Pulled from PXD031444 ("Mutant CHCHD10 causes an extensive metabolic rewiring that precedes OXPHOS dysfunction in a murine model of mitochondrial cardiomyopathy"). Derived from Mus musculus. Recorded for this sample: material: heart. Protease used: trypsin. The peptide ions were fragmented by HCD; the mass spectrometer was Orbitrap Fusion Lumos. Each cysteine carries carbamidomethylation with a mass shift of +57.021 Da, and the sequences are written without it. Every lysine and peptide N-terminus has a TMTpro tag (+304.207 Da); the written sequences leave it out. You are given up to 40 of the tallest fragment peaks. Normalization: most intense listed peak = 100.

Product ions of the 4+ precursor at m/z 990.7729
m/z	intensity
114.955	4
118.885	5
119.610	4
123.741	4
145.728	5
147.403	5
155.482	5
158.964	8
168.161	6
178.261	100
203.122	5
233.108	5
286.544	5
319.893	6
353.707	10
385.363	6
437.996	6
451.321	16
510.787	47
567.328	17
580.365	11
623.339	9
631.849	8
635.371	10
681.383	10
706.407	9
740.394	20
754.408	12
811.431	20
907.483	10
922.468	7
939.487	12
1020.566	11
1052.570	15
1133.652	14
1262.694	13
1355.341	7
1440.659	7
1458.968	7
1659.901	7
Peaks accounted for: 451.321: y1 +K; 580.365: y2 +E; 740.394: y3 +C; 811.431: y4 +A; 939.487: y5 +Q; 1052.570: y6 +L; 754.408: y11^2+; 635.371: b4; 706.407: b5 +A; 907.483: b7 +SN; 1020.566: b8 +L; 1133.652: b9 +I; 1262.694: b10 +E; 922.468: y5-17
Matches:
1. TGTAASNLIEVFVDGQSVMVEPGTTVLQACEK, 0.90
Modifications: only the fixed ones; Calculated monoisotopic mass: 3959.0517 Da; Mass error: +2.7 ppm; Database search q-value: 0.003; Species: Mus musculus; Precursor neutral mass: 3959.062 Da; Peptide ends: one end was not made by the enzyme